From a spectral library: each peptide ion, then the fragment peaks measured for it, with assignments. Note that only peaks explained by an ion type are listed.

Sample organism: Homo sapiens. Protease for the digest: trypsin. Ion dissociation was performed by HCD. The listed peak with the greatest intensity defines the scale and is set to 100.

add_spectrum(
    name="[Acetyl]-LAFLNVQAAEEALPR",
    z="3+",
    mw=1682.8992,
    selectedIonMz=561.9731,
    Mz=[101.070, 102.054, 120.080, 128.107, 175.117, 199.143, 201.086, 209.128, 227.139, 228.133, 259.090, 272.172, 374.207, 456.294, 487.290, 567.325, 585.337, 601.333, 696.372, 700.407, 714.373, 785.417, 856.451, 967.496],
    RelativeIntensity=[36, 11, 39, 100, 15, 11, 18, 17, 39, 16, 17, 38, 65, 31, 31, 15, 38, 67, 11, 25, 54, 54, 81, 24],
    annotation=["Q immonium", "E immonium", "F immonium", "a1", "y1", "a2", "internal AE", "b2-H2O", "b2", "internal LN", "internal EE", "y2", "b3", "y4", "b4", "y5-H2O", "y5", "b5", "y6-H2O", "b6", "y6", "y7", "y8", "y9-NH3"]
)
Est. probability: 99%

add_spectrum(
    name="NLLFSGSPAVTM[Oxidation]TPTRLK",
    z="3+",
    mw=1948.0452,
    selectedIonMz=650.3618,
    Mz=[120.082, 141.103, 169.099, 200.141, 228.136, 233.167, 261.163, 268.166, 323.210, 341.222, 379.164, 583.853, 606.844, 614.404, 615.852, 659.368, 687.879, 699.396, 715.456, 722.387, 731.397, 795.930, 804.931, 829.477, 852.473, 861.476, 862.490, 899.544, 963.536, 1062.616, 1166.702, 1230.692],
    RelativeIntensity=[12, 4, 5, 100, 54, 8, 4, 4, 5, 51, 4, 11, 4, 16, 67, 10, 15, 5, 15, 4, 46, 5, 68, 13, 5, 29, 11, 15, 35, 11, 13, 30],
    annotation=["F immonium", "internal PA-CO", "internal PA", "a2", "b2", "internal LF-CO", "internal LF", "internal PAV", "b3-H2O", "b3", "internal FSGS", "y11-CH4SO++", "y11-H2O++", "y5", "y11++", "y12++", "y13++", "y14-CH4SO++", "y6", "y14-H2O++", "y14++", "y15-H2O++", "y15++", "y16-CH4SO++", "y16-H2O++", "y16++", "y7", "y8-CH4SO", "y8", "y9", "y11-CH4SO", "y11"]
)
Est. probability: 99%